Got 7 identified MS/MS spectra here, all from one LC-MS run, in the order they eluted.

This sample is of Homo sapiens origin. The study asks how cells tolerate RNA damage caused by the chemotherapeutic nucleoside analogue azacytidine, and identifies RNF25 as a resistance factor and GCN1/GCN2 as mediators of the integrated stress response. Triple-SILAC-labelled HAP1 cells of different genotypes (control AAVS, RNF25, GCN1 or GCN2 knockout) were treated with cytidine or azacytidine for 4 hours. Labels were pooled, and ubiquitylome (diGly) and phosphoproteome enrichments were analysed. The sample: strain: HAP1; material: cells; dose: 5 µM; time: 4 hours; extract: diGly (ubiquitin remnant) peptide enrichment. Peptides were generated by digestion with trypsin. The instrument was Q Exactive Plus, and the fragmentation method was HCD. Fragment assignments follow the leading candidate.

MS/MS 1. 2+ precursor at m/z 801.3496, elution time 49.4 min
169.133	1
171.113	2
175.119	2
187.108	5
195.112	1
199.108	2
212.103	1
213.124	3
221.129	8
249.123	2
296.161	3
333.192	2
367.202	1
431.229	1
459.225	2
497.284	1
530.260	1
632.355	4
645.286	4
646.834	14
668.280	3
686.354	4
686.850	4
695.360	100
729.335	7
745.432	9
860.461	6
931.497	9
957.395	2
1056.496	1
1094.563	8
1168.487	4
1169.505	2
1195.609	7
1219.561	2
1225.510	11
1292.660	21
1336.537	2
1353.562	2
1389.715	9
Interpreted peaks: 175.12 is y1 +R | 729.34 is y6 | 957.40 is y7 +C[+125.0477] | 1168.49 is y9 +PN | 1225.51 is y10 +G | 1353.56 is y11 +Q | 249.12 is b2 +TF | 1336.54 is y11-NH3 | 668.28 is y11-H2O(2+) | 221.13 is a2
Peptide call: TFQGPNC[+125.0477]PATC[+125.0477]GR (confidence 0.90)
Protein match: Angio-associated migratory cell protein (AAMP, Q13685)
Position in protein: 210-222

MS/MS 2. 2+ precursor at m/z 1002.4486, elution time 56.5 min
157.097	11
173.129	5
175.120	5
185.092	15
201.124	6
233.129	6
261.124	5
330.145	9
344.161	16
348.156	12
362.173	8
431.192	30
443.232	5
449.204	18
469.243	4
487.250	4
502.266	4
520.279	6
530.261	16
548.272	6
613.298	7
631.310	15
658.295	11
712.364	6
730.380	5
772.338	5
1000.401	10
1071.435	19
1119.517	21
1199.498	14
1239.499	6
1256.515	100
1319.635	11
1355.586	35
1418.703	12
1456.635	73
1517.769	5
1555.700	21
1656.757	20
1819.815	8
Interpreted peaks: 175.12 is y1 +R | 658.30 is y5 | 772.34 is y6 +N | 1000.40 is y7 +C[+125.0477] | 1071.44 is y8 +A | 1199.50 is y9 +Q | 1256.52 is y10 +G | 1355.59 is y11 +V | 1456.64 is y12 +T | 1555.70 is y13 +V | 1656.76 is y14 +T | 1819.82 is y15 +Y | 185.09 is b2 +SP | 348.16 is b3 +Y | 449.20 is b4 +T | 548.27 is b5 +V | 1239.50 is y10-NH3 | 330.15 is b3-H2O | 431.19 is b4-H2O | 530.26 is b5-H2O | 631.31 is b6-H2O | 730.38 is b7-H2O | 157.10 is a2 | 520.28 is a5 | 173.13 is int(TV-CO) | 201.12 is int(TV) | 233.13 is int(PY-CO) | 261.12 is int(PY) | 344.16 is int(PYT-H2O) | 362.17 is int(PYT)
Peptide call: SPYTVTVGQAC[+125.0477]NPSAC[+125.0477]R (confidence 0.90)
Protein match: Filamin-A (FLNA, P21333)
Position in protein: 468-484

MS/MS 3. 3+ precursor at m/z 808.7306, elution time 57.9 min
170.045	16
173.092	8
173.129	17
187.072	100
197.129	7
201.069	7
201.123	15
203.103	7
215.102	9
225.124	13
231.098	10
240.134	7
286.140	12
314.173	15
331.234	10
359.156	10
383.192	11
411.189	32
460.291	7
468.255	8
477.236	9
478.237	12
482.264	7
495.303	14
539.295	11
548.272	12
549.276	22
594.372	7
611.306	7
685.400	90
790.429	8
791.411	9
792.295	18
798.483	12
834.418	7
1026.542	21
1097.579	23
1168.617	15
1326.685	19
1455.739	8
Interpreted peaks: 460.29 is y3 +K[+114.0429]AK | 685.40 is y5 +PQ | 798.48 is y6 +I | 1026.54 is y7 +C[+125.0477] | 1097.58 is y8 +A | 1168.62 is y9 +A | 1326.69 is y11 +GT | 1455.74 is y12 +E | 225.12 is b2 +[-17.0265]-QL | 411.19 is b4 +GE | 611.31 is b6 +VT | 201.12 is y2-NH3 | 197.13 is a2 | 383.19 is a4 | 173.09 is int(TA) | 187.07 is int(GE) | 203.10 is int(TE-CO) | 231.10 is int(TE) | 286.14 is int(GEV) | 359.16 is int(TEQ) | 468.26 is int(PQK[+114.0429]) | 539.30 is int(PQK[+114.0429]A)
Peptide call: [-17.0265]-QLGEVTEQTEGTAAC[+125.0477]IPQK[+114.0429]AK (confidence 0.90)
Protein match: Next to BRCA1 gene 1 protein (NBR1, Q14596)
Position in protein: 519-539

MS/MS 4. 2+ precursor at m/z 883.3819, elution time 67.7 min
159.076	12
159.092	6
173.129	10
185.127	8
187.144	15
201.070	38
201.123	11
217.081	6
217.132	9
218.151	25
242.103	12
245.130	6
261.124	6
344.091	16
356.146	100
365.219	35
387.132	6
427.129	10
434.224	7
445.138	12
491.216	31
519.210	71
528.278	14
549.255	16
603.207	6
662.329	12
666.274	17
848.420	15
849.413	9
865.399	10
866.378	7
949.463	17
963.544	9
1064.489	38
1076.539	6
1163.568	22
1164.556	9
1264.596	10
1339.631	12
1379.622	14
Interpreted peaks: 218.15 is y2 +AK | 434.22 is y4 +DT | 549.26 is y5 +D | 662.33 is y6 +L | 848.42 is y7 +W | 949.46 is y8 +T | 1064.49 is y9 +D | 1163.57 is y10 +V | 1264.60 is y11 +T | 1379.62 is y12 +D | 159.08 is b2 +SA | 387.13 is b3 +C[+125.0477] | 603.21 is b5 +DT | 201.12 is y2-NH3 | 427.13 is int(C[+125.0477]DT-H2O) | 445.14 is int(C[+125.0477]DT) | 159.09 is imm(W)
Peptide call: SAC[+125.0477]DTVDTWLDDTAK (confidence 0.90)
Protein match: Cytoplasmic dynein 1 heavy chain 1 (DYNC1H1, Q14204)
Position in protein: 4214-4228

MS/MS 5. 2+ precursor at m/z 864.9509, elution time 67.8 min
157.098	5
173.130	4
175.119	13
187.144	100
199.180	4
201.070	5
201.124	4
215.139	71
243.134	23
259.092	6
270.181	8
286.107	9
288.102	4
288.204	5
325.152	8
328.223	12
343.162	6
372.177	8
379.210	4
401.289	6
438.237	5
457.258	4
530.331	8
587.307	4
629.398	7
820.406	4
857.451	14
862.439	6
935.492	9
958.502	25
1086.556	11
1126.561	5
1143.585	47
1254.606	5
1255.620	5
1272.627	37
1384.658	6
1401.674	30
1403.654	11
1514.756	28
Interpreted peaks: 175.12 is y1 +R | 288.20 is y2 +I | 401.29 is y3 +L | 530.33 is y4 +E | 629.40 is y5 +V | 857.45 is y6 +C[+125.0477] | 958.50 is y7 +T | 1086.56 is y8 +Q | 1143.59 is y9 +G | 1272.63 is y10 +E | 1401.67 is y11 +E | 1514.76 is y12 +L | 215.14 is b2 +TI | 328.22 is b3 +L | 1126.56 is y9-NH3 | 1254.61 is y10-H2O | 187.14 is a2 | 243.13 is int(LE) | 259.09 is int(EE) | 372.18 is int(LEE)
Peptide call: TILEEGQTC[+125.0477]VELIR (confidence 0.90)
Protein match: Sacsin (SACS, Q9NZJ4)
Position in protein: 806-819

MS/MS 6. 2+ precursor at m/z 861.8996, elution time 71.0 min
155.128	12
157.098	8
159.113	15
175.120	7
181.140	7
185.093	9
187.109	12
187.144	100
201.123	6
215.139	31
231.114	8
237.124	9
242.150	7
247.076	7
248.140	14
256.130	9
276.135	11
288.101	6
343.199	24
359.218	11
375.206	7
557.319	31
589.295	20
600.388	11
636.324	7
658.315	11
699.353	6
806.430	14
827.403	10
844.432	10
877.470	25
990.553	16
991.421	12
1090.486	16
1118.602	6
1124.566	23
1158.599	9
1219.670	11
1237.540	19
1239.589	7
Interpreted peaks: 175.12 is y1 +R | 827.40 is y7 | 1124.57 is y10 +PTV | 1239.59 is y11 +D | 185.09 is b2 +SP | 256.13 is b3 +A | 157.10 is a2
Peptide call: SPAC[+125.0477]DPTVGVDFFSR (confidence 0.90)
Protein match: Ras-related protein Rab-39A (RAB39A, Q14964)
Position in protein: 38-52

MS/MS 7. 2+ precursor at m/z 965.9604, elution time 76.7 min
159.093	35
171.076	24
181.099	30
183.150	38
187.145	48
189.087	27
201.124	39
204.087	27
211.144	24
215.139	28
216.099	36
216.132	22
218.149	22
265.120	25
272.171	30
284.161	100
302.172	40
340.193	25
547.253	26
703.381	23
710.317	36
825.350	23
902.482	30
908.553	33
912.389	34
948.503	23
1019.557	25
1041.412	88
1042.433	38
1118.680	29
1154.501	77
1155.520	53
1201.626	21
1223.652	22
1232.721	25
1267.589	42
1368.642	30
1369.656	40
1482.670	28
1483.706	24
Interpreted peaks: 218.15 is y2 +AK | 547.25 is y4 +C[+125.0477]T | 710.32 is y5 +Y | 825.35 is y6 +D | 912.39 is y7 +S | 1041.41 is y8 +E | 1154.50 is y9 +L | 1267.59 is y10 +L | 1368.64 is y11 +T | 1482.67 is y12 +N | 189.09 is b2 +ST | 302.17 is b3 +L | 1019.56 is b9 | 201.12 is y2-NH3 | 171.08 is b2-H2O | 284.16 is b3-H2O | 187.15 is int(TL-CO) | 215.14 is int(TL) | 216.10 is int(NT) | 1369.66 is y11 isotope
Peptide call: STLFNTLLESDYC[+125.0477]TAK (confidence 0.90)
Protein match: Nitric oxide-associated protein 1 (NOA1, Q8NC60)
Position in protein: 352-367